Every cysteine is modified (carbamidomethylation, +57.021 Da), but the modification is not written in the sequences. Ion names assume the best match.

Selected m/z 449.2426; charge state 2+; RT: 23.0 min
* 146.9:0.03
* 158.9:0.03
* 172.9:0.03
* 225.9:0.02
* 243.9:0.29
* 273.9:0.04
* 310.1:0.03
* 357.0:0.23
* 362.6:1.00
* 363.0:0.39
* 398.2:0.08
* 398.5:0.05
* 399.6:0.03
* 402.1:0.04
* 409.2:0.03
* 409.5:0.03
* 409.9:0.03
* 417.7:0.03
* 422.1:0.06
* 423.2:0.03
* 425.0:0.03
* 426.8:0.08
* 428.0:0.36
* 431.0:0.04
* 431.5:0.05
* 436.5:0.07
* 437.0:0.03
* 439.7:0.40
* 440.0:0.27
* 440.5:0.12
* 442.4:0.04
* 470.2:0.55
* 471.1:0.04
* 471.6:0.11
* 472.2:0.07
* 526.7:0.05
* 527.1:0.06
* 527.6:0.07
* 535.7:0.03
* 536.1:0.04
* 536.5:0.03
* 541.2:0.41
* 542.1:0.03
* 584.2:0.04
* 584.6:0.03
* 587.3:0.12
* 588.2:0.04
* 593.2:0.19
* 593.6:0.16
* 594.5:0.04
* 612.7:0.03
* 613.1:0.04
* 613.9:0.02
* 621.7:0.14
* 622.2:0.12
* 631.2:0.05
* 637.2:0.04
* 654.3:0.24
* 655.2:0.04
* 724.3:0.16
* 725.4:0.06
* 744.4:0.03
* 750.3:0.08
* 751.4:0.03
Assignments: 470.2 y4; 541.2 y5 +A; 654.3 y6 +I; 243.9 b2 +DQ; 357.0 b3 +I; 428.0 b4 +A; 622.2 b6 +PP; 637.2 y6-NH3; 225.9 b2-H2O; 440.0 prec-H2O(2+); 471.1 y4+i; 542.1 y5+i; 655.2 y6+i
Proposed peptide: DQIAPPTR
Posterior probability: 90%
Runners-up: n/a
Elemental formula: C38H64N12O13; Precursor mass error: -1.0 ppm; Intensity explained: 37%; Bonds covered: 4 of 7; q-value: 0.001

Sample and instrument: Species sampled: Rhizobium cf. leguminosarum. The sample: material: whole cell lysate; treatment: sulfoquinovose. The sample was digested using trypsin. The spectra come from LTQ Orbitrap Elite, and fragmentation was by CID. Fragments were measured at unit resolution, so match them within 0.5 m/z.